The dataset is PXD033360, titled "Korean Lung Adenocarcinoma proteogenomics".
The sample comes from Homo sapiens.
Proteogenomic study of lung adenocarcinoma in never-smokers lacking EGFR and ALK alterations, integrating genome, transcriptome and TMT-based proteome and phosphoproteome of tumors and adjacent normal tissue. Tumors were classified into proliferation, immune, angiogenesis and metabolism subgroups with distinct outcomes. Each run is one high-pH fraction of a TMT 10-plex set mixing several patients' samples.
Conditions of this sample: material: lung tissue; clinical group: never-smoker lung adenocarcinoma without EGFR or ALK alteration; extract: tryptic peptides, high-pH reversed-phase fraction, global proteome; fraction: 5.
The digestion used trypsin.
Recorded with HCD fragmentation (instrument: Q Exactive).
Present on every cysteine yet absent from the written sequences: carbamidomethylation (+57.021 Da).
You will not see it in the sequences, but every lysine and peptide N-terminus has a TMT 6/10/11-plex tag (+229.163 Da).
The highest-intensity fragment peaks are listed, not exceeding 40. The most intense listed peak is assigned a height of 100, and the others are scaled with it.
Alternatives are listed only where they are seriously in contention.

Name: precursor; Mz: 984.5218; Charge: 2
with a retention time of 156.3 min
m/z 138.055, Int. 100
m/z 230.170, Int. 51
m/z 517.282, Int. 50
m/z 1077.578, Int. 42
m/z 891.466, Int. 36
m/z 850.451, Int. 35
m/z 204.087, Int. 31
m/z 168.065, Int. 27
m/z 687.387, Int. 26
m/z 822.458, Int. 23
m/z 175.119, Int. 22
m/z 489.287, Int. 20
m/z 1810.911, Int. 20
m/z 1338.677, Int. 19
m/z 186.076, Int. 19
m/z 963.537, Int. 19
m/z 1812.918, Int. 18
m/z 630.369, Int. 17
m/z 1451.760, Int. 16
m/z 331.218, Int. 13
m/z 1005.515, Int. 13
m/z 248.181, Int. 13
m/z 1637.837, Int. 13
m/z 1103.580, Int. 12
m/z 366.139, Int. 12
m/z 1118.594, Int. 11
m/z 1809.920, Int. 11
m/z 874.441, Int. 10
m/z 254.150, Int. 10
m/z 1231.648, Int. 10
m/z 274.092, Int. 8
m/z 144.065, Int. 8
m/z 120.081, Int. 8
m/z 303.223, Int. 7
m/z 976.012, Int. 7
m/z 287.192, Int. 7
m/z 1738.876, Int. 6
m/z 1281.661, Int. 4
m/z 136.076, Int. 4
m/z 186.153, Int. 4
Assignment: TGELGYLNPGVFTQSR (prob. 99%)
PTMs: only the fixed ones; Mass error: -1.3 ppm; Matched intensity: 62%; Backbone bonds with an ion: 9 of 15; Protein: Vitamin K-dependent gamma-carboxylase (GGCX, P38435); Protein positions: 420-435; Measured neutral mass: 1967.029 Da; Order not fixed by the main ion series: G2-E3, P9-G10, V11-S15
Interpreted peaks: y1 175.119; y8 891.466; y9 1005.515; y10 1118.594; y11 1281.661; y12 1338.677; y13 1451.760; y15 1637.837; b1 331.218; b3 517.282; b4 630.369; b5 687.387; b6 850.451; b7 963.537; b8 1077.578; b10 1231.648; y8-NH3 874.441; a1 303.223; a3 489.287; a6 822.458; parent-NH3(2+) 976.012; internal PGV 254.150; F immonium 120.081; Y immonium 136.076; tag ion 230.170